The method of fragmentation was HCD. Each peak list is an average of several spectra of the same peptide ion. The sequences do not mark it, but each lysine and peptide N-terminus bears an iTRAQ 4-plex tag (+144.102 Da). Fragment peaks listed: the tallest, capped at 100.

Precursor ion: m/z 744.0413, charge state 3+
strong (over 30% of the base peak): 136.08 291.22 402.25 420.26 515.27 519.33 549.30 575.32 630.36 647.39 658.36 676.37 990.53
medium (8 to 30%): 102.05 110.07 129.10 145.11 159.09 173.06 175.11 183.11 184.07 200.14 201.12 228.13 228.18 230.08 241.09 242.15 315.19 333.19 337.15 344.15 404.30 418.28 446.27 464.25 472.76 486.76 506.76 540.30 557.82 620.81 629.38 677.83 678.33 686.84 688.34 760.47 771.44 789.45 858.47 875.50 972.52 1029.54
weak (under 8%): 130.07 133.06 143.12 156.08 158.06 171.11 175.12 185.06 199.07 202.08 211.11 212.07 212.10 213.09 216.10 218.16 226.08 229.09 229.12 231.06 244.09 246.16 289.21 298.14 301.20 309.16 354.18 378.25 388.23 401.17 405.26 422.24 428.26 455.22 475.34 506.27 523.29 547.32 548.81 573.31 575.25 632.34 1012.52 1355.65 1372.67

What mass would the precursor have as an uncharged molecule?
Computed: 2229.102 Da. Method: (m/z − 1.00728) × 3.

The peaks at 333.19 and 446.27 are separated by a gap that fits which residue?
Delta = 113.08; match: leucine or isoleucine (L/I) (residue mass 113.08).

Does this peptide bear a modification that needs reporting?
Yes. The peptide carries the following: phosphorylation on S7.

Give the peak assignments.
291.22 y1; 420.26 y2; 519.33 y3; 647.39 y4; 760.47 y5; 875.50 y6; 990.53 y7; 246.16 b1; 333.19 b2; 446.27 b3; 575.32 b4; 676.37 b5; 789.45 b6; 402.25 y2-H2O; 629.38 y4-H2O; 630.36 y4-NH3; 315.19 y4-H2O++; 486.76 y7-H2O++; 428.26 b3-H2O; 658.36 b5-H2O; 771.44 b6-H2O; 858.47 b7-H3PO4; 972.52 b8-H3PO4; 1029.54 b9-H3PO4; 1372.67 b12-H3PO4; 218.16 a1; 418.28 a3; 547.32 a4; 143.12 int(GI-CO); 171.11 int(GI); 183.11 int(SI-H2O); 200.14 int(QV-CO); 201.12 int(SI); 228.13 int(QV); 229.12 int(ID); 231.06 int(DD); 242.15 int(IQ); 344.15 int(IDD); 401.17 int(GIDD); 102.05 imm. E; 145.11 tag ion

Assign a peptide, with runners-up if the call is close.
TSIETIS(ph)NGIDDIQVEK, probability 0.99